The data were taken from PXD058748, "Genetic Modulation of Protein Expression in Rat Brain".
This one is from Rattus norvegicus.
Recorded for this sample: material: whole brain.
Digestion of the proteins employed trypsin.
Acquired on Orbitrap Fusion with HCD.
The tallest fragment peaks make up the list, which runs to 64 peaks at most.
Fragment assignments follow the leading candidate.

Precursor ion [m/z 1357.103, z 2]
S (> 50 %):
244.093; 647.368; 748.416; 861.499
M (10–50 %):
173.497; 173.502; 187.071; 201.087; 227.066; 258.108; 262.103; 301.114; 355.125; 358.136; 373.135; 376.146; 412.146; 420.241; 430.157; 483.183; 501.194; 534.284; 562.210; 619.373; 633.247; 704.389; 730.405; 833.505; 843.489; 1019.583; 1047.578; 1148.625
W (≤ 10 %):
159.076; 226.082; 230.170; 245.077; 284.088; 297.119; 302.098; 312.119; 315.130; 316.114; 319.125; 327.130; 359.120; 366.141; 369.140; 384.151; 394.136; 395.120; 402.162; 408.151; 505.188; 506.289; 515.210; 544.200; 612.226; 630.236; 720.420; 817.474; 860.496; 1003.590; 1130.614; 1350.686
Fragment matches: 861.50 -> b5, 748.42 -> b4, 244.09 -> y2-H2O, 647.37 -> b3, 843.49 -> b5-H2O, 187.07 -> GE internal, 1047.58 -> b6, 420.24 -> b1, 730.41 -> b4-H2O, 534.28 -> b2, 619.37 -> a3, 376.15 -> y4, 562.21 -> y6, 1019.58 -> a6, 301.11 -> y3-H2O, 430.16 -> QGDE internal, 833.51 -> a5, 633.25 -> y7, 1148.63 -> b7, 358.14 -> y4-H2O, 201.09 -> EA internal, 262.10 -> y2, 258.11 -> EAG internal, 373.14 -> GDEA internal, 359.12 -> y4-NH3, 1350.69 -> b9, 319.13 -> y3, 402.16 -> DTQG internal, 720.42 -> a4, 1130.61 -> b7-H2O, 302.10 -> y3-NH3, 245.08 -> y2-NH3, 505.19 -> y5, 544.20 -> y6-H2O, 316.11 -> DEA internal, 315.13 -> AGEG internal, 506.29 -> a2, 159.08 -> GE-CO internal
Peptide candidates:
  [+304.2071]-DNLTLWTSDTQGDEAEAGEGGEN: very high
PTMs: a TMTpro tag on the N-terminus
Elemental formula: C105[13C]7H170N28[15N]2O48
Calculated monoisotopic mass: 2712.1959 Da
Cleavages seen: 14 of 22
Protein: 14-3-3 protein zeta/delta (Ywhaz, P63102)
Location: 223-245
Species: Rattus norvegicus
Measured neutral mass: 2712.191 Da
Residues the ladder does not order: S8-D9, T10-E16, E22-N23